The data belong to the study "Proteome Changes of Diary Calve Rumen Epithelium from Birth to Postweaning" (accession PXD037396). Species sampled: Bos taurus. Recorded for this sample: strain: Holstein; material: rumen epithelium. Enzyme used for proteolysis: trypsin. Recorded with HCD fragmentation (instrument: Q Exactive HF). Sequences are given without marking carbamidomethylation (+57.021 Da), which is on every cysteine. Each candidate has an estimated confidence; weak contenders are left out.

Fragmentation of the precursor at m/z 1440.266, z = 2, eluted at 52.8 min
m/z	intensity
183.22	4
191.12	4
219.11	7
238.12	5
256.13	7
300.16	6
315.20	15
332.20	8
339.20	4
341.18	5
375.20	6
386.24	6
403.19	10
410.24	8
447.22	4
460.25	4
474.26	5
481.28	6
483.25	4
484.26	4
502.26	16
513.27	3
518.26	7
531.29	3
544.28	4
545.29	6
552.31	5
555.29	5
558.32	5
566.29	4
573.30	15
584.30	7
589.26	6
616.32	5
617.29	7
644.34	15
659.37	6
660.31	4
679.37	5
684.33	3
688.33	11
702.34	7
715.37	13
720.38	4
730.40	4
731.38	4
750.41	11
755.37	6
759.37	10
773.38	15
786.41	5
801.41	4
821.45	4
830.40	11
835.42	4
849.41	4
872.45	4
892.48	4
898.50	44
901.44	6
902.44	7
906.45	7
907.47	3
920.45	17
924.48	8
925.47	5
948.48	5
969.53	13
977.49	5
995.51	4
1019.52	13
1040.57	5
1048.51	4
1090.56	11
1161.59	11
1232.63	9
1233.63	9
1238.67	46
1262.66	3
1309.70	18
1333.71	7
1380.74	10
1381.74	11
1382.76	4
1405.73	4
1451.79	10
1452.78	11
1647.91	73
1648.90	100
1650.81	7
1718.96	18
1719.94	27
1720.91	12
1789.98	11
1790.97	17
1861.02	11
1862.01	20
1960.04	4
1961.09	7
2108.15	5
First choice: AFLADPSAFVAAAPVAAAPTAAPAATTAAPAK
Estimated probability: 0.99
PTMs: none
Molecular formula: C132H207N33O39
Cleavages seen: 22 of 31
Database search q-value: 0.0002
Source protein: 60S acidic ribosomal protein P0 (RPLP0, F1MDN4)
Location: 267-298
Species: Bos taurus
Measured neutral mass: 2878.517 Da
Stretches of unproven order: A1-F2, A4-D5, P6-S7, P14-V15, P19-T20, P23-A24, T27-A28, P30-K32
Fragment ions: 191.12 [a2], 219.11 [b2], 238.12 [internal-PSA-18], 256.13 [internal-PSA], 300.16 [internal-LAD], 315.20 [y3], 332.20 [b3], 339.20 [internal-AAPV], 341.18 [internal-AAPT], 386.24 [y4], 410.24 [internal-PVAAA], 447.22 [internal-FLAD], 502.26 [internal-PSAFV], 513.27 [internal-PAATTA], 518.26 [b5], 558.32 [y6], 573.30 [internal-PSAFVA], 659.37 [y7], 684.33 [b7-18], 702.34 [b7], 730.40 [y8], 755.37 [b8-18], 773.38 [b8], 898.50 [y10], 902.44 [b9-18], 920.45 [b9], 969.53 [y11], 1019.52 [b10], 1040.57 [y12], 1090.56 [b11], 1161.59 [b12], 1232.63 [b13], 1233.63 [b13 iso1], 1238.67 [y14], 1309.70 [y15], 1380.74 [y16], 1381.74 [y16 iso1], 1451.79 [y17], 1452.78 [y17 iso1], 1647.91 [y19], 1718.96 [y20], 1720.91 [b19-18], 1789.98 [y21], 1790.97 [y21 iso1], 1861.02 [y22]